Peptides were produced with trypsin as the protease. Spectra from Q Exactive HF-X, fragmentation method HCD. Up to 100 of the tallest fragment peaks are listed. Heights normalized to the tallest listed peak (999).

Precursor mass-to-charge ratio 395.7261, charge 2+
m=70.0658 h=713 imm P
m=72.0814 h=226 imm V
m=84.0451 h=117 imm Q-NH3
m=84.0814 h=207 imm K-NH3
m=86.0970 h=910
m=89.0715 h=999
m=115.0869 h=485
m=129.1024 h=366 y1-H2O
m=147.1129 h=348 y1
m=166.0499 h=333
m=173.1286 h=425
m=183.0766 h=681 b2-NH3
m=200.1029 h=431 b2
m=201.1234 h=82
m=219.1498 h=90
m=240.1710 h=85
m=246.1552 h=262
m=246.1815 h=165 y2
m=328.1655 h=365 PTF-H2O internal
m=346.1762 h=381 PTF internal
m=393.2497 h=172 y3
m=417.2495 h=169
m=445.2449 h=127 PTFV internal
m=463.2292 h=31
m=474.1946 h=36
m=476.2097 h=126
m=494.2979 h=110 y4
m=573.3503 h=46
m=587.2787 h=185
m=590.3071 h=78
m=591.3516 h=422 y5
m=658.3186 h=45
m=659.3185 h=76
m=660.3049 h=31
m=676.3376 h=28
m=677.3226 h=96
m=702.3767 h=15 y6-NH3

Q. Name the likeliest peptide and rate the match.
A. AQPTFVK (confident, 99%)

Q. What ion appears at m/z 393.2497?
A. The ion y3 accounts for m/z 393.2497: the last 3 residues (FVK), charge 1+.

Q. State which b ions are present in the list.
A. b2.

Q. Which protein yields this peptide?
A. Sal-like protein 4 (Sall4, Q8BX22), residues 840 to 846.

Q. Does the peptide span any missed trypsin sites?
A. None.